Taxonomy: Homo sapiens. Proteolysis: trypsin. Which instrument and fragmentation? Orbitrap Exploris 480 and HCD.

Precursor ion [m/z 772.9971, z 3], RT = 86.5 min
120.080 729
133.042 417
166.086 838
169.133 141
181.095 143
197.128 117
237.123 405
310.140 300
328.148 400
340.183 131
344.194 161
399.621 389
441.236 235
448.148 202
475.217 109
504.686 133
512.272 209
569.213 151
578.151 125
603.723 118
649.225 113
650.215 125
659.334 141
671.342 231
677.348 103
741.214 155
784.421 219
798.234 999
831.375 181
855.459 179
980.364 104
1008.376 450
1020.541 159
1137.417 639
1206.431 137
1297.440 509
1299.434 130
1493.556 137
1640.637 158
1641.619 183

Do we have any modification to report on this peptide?
Yes (carbamidomethylation on C1, carbamidomethylation on C3, carbamidomethylation on C4 and carbamidomethylation on C10).

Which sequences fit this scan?
C[Carbamidomethyl]PC[Carbamidomethyl]C[Carbamidomethyl]YGPLEC[Carbamidomethyl]PVFPTELAF (prob. 98%)

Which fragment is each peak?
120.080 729 immonium F
133.042 417 a1
166.086 838 y1
169.133 141 internal-PV-CO
181.095 143 n/a
197.128 117 internal-PV
237.123 405 y2
310.140 300 internal-PTE-H2O
328.148 400 internal-PTE
340.183 131 internal-PLE
344.194 161 internal-PVF
399.621 389 n/a
441.236 235 internal-PTEL
448.148 202 n/a
475.217 109 internal-FPTE
504.686 133 n/a
512.272 209 internal-PTELA
569.213 151 n/a
578.151 125 b4
603.723 118 n/a
649.225 113 n/a
650.215 125 n/a
659.334 141 y6-H2O
671.342 231 internal-PVFPTE
677.348 103 y6
741.214 155 b5
784.421 219 n/a
798.234 999 b6
831.375 181 n/a
855.459 179 n/a
980.364 104 n/a
1008.376 450 b8
1020.541 159 y9
1137.417 639 b9
1206.431 137 n/a
1297.440 509 b10
1299.434 130 n/a
1493.556 137 b12
1640.637 158 b13
1641.619 183 n/a

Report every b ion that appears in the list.
b4, b5, b6, b8, b9, b10, b12 and b13.

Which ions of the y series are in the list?
y1, y2, y6 and y9.